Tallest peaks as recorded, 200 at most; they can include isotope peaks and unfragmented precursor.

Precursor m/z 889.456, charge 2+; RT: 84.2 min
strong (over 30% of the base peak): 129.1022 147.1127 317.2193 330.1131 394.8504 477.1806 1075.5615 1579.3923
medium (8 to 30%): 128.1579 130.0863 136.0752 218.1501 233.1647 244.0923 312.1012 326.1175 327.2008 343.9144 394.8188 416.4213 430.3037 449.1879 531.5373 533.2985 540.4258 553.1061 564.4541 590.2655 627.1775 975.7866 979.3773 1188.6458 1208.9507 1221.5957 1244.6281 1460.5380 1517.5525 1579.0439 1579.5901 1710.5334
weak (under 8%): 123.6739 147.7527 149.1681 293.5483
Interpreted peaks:
| m/z | ion |
|---|---|
| 147.1127 | y1 +K |
| 218.1501 | y2 +A |
| 317.2193 | y3 +V |
| 430.3037 | y4 +L |
| 1075.5615 | y10 |
| 1188.6458 | y11 +L |
| 330.1131 | b3 +C[+39.9949]SV |
| 477.1806 | b4 +F |
| 590.2655 | b5 +L |
| 129.1022 | y1-H2O |
| 130.0863 | y1-NH3 |
| 312.1012 | b3-H2O |
| 449.1879 | a4 |
| 327.2008 | internal NVL |
Likeliest peptide: C[+39.9949]SVFLLDSETNVLVAK (70%)

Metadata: Sample origin: Schistosoma mansoni. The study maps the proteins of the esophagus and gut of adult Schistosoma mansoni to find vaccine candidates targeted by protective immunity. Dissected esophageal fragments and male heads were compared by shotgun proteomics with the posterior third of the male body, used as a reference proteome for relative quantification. Experimental condition: material: esophageal fragment; time: adult, 45 days after mouse infection. The peptides come from proteins digested with trypsin.